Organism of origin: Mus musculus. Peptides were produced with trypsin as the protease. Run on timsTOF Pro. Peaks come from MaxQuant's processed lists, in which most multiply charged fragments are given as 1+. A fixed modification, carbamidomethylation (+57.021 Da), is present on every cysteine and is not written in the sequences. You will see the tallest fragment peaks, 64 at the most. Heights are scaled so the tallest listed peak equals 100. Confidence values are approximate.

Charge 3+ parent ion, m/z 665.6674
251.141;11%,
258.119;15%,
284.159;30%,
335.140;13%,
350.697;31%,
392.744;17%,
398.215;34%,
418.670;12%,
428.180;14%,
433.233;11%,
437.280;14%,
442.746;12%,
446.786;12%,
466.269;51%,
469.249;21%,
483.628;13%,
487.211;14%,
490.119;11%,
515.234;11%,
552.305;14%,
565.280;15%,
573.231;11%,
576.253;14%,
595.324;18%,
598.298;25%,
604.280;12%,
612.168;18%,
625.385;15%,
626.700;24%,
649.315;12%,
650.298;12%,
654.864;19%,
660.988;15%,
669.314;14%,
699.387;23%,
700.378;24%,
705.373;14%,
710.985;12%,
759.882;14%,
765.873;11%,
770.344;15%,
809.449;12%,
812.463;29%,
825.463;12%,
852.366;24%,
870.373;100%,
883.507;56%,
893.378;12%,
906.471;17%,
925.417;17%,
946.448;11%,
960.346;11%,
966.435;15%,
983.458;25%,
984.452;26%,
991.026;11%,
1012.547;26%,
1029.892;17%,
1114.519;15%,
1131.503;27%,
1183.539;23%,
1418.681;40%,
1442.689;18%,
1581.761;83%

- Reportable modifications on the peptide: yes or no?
  No.

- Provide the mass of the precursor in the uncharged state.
  1993.980 Da, i.e. (m/z − 1.00728) × 3.

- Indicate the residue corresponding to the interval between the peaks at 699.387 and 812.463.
  The residue mass of leucine or isoleucine (L/I) is 113.084, which matches the gap of 113.076.

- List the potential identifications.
  * STLLHFLAEICDEKYR (prob. 99%)

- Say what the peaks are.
  284.159 b3-H2O, 398.215 internal LHF, 466.269 y3, 552.305 b5, 565.280 y13+++, 595.324 y4, 699.387 b6, 812.463 b7, 852.366 y6-H2O, 870.373 y6, 883.507 b8, 966.435 y7-NH3, 983.458 y7, 1012.547 b9, 1183.539 y9